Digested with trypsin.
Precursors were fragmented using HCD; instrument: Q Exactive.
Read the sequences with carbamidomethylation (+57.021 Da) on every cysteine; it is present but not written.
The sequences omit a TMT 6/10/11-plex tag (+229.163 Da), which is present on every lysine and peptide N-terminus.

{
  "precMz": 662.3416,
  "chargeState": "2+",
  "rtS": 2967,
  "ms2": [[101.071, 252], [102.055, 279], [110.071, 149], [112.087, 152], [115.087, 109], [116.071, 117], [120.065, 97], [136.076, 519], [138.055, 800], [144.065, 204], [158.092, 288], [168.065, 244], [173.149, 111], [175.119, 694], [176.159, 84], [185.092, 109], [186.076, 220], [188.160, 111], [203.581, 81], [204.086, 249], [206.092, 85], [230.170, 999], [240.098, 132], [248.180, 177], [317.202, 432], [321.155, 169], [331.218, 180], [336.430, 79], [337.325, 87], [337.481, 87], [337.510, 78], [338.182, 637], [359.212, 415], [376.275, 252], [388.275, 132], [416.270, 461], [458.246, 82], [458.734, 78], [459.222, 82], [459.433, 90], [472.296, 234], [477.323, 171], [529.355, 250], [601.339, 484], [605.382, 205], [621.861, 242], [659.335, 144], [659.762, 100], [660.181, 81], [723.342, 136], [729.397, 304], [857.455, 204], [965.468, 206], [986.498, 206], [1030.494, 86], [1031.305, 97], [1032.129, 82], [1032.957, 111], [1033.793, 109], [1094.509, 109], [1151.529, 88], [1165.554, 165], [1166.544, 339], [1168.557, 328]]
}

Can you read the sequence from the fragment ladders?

Precursor (2+) at m/z 662.3416: neutral mass 1322.669 Da.

The y-ion series, read from the C-terminus, with a start of 19.018 (water plus a proton):
y1 175.119: +156.101 = R
y2 338.182: +163.063 = Y
y? 723.342: +385.160 = an unresolved gap
y? 965.468: +242.126 = perhaps E + L/I (order unknown)
Last y ion to MH+: 358.21 = E with the terminal +229.16

Series: b; read from: N-terminus; start: a proton (1.007):
b1 359.212: +358.205 = E with the terminal +229.16
b2 472.296: +113.084 = L/I
b3 601.339: +129.043 = E
b4 729.397: +128.058 = Q
b5 857.455: +128.058 = Q
b6 986.498: +129.043 = E
Delta mass, final b ion to full peptide (MH+ minus water): 319.17 = perhaps R + Y (order unknown)

The matched peptide is ELEQQEYR, calculated mass 1322.667 Da. Note that the steps do not separate L from I.

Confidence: secure, 99%
Peaks accounted for: {"175.12": "y1", "338.18": "y2", "723.34": "y5", "965.47": "y7", "359.21": "b1", "472.30": "b2", "601.34": "b3", "729.40": "b4", "857.46": "b5", "986.50": "b6", "158.09": "y1-NH3", "321.16": "y2-NH3", "331.22": "a1", "101.07": "immonium Q", "102.06": "immonium E", "112.09": "immonium R-NH3", "136.08": "immonium Y", "230.17": "intact tag"}